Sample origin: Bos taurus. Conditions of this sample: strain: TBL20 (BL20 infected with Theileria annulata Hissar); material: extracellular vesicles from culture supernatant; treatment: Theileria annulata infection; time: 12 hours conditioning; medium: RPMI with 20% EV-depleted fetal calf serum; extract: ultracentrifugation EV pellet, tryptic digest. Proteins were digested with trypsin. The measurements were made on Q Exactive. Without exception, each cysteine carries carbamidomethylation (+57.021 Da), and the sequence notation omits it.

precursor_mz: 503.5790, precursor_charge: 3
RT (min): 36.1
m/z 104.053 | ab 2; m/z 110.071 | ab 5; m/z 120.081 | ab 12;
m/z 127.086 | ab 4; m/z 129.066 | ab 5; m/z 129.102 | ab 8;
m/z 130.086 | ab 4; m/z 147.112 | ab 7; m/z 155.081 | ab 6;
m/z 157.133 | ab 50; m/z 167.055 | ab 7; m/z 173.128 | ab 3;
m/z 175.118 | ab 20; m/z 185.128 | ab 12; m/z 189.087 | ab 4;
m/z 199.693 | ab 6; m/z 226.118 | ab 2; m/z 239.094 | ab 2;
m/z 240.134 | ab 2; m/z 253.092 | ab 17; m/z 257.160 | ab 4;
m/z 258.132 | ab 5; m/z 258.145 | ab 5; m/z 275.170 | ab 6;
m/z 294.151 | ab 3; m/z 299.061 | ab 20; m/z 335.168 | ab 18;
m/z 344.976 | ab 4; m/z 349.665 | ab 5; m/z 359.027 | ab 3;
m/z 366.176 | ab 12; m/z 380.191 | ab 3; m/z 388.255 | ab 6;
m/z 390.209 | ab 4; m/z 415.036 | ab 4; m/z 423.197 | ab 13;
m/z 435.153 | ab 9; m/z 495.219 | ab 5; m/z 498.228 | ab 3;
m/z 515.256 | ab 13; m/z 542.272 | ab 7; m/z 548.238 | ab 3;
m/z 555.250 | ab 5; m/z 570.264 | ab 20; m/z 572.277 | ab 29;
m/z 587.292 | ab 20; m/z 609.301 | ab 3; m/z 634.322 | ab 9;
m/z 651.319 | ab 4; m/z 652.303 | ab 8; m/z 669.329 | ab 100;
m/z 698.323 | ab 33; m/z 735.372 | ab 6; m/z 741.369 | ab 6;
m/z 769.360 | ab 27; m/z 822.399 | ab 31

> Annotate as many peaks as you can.
110.071 -> H immonium | 120.081 -> F immonium | 127.086 -> PG-CO internal | 155.081 -> PG internal | 175.118 -> y1 | 226.118 -> PQ internal | 240.134 -> AAP internal | 253.092 -> b2 | 258.132 -> y4++ | 335.168 -> y6++ | 349.665 -> b6++ | 366.176 -> b3 | 380.191 -> PGPQ internal | 423.197 -> b4 | 495.219 -> PGPQD internal | 498.228 -> y4-NH3 | 515.256 -> y4 | 542.272 -> a5 | 555.250 -> y5-NH3 | 570.264 -> b5 | 572.277 -> y5 | 651.319 -> y6-H2O | 652.303 -> y6-NH3 | 669.329 -> y6 | 698.323 -> b6 | 741.369 -> a7 | 769.360 -> b7

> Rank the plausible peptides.
DHLGFQAAPGPQDR
Confidence: 99%
Other candidates: n/a

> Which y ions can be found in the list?
y1, y4, y5 and y6.